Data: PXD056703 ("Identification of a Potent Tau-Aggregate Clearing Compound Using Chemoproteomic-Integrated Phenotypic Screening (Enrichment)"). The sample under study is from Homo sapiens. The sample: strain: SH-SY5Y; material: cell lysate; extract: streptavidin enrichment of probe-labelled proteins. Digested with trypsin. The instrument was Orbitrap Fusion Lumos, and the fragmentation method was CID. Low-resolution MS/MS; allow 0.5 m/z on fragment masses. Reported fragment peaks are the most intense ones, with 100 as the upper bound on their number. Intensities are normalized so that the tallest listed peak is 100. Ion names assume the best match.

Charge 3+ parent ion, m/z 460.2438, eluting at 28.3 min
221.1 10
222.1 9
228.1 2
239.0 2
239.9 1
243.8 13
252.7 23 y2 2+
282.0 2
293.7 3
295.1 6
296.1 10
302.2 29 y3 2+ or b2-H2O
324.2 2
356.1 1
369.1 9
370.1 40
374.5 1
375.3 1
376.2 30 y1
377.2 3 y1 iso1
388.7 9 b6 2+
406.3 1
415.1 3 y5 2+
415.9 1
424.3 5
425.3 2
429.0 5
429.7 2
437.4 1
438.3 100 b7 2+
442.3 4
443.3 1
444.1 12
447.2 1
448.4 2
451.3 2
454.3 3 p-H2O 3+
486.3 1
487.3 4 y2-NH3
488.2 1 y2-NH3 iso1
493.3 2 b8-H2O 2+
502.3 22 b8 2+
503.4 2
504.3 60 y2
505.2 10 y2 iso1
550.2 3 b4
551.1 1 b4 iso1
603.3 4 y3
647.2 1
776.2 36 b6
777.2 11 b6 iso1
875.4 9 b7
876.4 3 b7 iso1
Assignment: RYDDPEVQK(tmt) (prob. 99%)
Mods: a TMT 6/10/11-plex tag on K9
Elemental formula: C57[13C]4H96N15[15N]O20
Calculated mass: 1377.7091 Da
Error: +0.3 ppm
Share of listed intensity explained: 70%
Protein's organism: Homo sapiens
Neutral mass: 1377.710 Da
Order not shown by the fragments: R1-D4, P5-E6